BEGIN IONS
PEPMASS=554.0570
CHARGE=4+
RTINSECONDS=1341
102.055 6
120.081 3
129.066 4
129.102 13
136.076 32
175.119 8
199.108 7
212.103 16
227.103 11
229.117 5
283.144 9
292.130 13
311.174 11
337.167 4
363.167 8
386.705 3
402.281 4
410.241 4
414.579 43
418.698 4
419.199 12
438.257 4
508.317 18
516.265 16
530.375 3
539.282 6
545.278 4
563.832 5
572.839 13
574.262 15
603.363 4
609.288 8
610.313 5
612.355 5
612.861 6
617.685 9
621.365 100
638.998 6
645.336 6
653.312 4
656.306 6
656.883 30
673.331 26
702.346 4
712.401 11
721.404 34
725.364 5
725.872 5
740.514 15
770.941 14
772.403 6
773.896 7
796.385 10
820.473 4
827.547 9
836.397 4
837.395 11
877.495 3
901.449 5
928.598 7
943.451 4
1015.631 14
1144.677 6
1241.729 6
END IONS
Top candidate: AGYAPNVVEAPESTSPLKVKR
Confidence: 0.99
Other candidates: none close
Mods: none | Elemental formula: C98H161N27O31 | Intensity explained: 79% | Cleavages seen: 17 of 20 | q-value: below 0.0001 | Species: Cellulophaga lytica | Residues whose order the peaks leave open: A1-G2, P16-L17, V19-K20
Assigned peaks: 175.119 y1, 402.281 y3, 530.375 y4, 740.514 y6, 827.547 y7, 928.598 y8, 1015.631 y9, 508.317 y9^2+, 1144.677 y10, 572.839 y10^2+, 1241.729 y11, 621.365 y11^2+, 414.579 y11^3+, 656.883 y12^2+, 438.257 y12^3+, 721.404 y13^2+, 770.941 y14^2+, 820.473 y15^2+, 877.495 y16^2+, 617.685 y17^3+, 129.066 b2, 292.130 b3, 363.167 b4, 574.262 b6, 673.331 b7, 772.403 b8, 901.449 b9, 563.832 y10-H2O^2+, 612.355 y11-H2O^2+, 712.401 y13-H2O^2+, 656.306 b7-NH3, 645.336 a7, 199.108 PE-CO internal, 212.103 PN internal, 227.103 PE internal, 229.117 VE internal, 311.174 PNV internal, 410.241 PNVV internal, 539.282 PNVVE internal, 102.055 E immonium, 136.076 Y immonium, 612.861 y11-H2O^2+ 13C

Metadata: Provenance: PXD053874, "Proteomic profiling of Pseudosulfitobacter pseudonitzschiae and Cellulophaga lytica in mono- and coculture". The study covers Cellulophaga lytica and Pseudosulfitobacter pseudonitzschiae. Conditions of this sample: material: cells from agar colonies; medium: RMAR agar (1.2% agar). The proteins had been digested by trypsin. The peptide ions were fragmented by HCD; the mass spectrometer was Orbitrap Exploris 480.